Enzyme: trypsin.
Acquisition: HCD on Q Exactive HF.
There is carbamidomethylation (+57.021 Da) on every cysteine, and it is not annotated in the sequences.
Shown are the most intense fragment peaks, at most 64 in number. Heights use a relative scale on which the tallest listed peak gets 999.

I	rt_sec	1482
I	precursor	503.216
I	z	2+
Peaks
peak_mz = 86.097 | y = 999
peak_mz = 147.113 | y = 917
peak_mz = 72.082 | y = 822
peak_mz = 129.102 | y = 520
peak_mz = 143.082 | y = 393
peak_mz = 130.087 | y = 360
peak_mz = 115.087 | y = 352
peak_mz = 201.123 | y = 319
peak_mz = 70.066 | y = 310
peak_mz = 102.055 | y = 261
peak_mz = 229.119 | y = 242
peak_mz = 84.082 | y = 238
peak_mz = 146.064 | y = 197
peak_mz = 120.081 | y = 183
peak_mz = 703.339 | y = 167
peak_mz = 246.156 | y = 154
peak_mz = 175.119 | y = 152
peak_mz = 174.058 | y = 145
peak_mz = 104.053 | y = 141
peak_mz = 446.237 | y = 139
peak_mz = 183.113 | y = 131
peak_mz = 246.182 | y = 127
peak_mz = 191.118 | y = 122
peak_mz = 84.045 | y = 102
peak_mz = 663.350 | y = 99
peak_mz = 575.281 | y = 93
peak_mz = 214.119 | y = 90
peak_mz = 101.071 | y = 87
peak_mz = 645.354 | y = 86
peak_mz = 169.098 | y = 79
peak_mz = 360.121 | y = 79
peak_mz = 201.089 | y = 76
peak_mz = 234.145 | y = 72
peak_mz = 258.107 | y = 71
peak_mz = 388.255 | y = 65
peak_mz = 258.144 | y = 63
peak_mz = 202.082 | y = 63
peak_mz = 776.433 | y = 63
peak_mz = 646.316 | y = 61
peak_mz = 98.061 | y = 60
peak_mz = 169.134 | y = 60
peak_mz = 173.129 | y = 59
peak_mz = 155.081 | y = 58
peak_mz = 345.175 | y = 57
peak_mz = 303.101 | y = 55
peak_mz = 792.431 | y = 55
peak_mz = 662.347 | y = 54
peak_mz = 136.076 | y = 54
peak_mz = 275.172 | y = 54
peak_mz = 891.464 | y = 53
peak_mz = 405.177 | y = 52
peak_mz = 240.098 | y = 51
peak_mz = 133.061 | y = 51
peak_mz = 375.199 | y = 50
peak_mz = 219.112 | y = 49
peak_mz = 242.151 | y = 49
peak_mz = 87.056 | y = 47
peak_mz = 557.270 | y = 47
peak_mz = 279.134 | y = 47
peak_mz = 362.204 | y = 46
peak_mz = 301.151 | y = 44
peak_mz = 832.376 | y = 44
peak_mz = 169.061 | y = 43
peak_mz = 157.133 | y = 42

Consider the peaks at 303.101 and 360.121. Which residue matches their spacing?
Delta = 57.020; match: glycine (G) (residue mass 57.021).

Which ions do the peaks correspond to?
[(175.119, "y1"), (246.156, "y2"), (375.199, "y3"), (446.237, "y4"), (575.281, "y5"), (646.316, "y6"), (703.339, "y7"), (832.376, "y8"), (174.058, "b1"), (303.101, "b2"), (360.121, "b3"), (557.270, "y5-H2O"), (279.134, "y5-H2O++"), (146.064, "a1"), (84.045, "immonium E-H2O"), (102.055, "immonium E"), (104.053, "immonium M")]

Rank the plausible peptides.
{"[Acetyl]-MEGAEAEAR": "very strong"}